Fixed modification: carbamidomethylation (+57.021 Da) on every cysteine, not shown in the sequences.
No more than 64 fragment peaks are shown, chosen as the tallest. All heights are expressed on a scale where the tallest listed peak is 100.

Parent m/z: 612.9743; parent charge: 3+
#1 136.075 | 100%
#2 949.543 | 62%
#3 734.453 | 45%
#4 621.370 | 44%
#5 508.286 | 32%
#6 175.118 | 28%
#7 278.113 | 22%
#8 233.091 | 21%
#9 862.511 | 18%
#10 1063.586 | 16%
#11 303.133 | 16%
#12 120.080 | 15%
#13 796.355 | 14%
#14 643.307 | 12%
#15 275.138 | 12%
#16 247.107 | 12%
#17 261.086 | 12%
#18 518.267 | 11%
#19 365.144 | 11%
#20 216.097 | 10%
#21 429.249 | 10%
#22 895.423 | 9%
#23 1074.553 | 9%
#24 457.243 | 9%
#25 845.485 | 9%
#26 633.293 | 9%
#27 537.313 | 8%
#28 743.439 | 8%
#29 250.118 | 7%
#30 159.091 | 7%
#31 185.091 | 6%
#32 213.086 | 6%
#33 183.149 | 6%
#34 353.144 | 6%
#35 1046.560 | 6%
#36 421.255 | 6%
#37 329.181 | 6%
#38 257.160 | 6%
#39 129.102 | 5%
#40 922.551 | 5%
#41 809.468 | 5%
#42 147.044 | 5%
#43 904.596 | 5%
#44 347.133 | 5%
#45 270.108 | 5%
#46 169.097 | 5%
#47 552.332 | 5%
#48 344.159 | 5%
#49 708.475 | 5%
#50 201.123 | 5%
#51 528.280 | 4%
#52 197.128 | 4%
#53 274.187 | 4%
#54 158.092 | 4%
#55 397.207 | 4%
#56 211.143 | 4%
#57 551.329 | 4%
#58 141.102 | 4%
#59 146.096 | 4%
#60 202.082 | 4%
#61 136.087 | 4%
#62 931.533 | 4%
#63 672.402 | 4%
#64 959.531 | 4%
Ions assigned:
* 175.118 = y_1 +R
* 518.267 = y_4 +QQS
* 633.293 = y_5 +D
* 796.355 = y_6 +Y
* 895.423 = y_7 +V
* 247.107 = b_2 +(+26.02)-YG
* 344.159 = b_3 +P
* 457.243 = b_4 +I
* 528.280 = b_5 +A
* 643.307 = b_6 +D
* 158.092 = y_1-NH3
* 429.249 = a_4
* 397.207 = internal-PIAD
* 136.075 = imm Y
Peptide candidates: {"(+26.02)-YGPIADVSIVYDQQSR": "high, 90%"}
PTMs: an acetaldehyde adduct on the N-terminus
Calculated monoisotopic mass: 1835.9054 Da
Mass error: -2.3 ppm
Share of listed intensity explained: 30%
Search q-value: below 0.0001
From protein: Transformer-2 protein homolog beta (TRA2B, P62995)
Location: 141-156
Taxon: Homo sapiens

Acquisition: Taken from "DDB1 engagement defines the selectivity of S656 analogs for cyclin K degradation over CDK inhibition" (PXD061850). Sample from Homo sapiens. Digestion was done with trypsin. Fragment spectra were generated by HCD and measured on Q Exactive HF.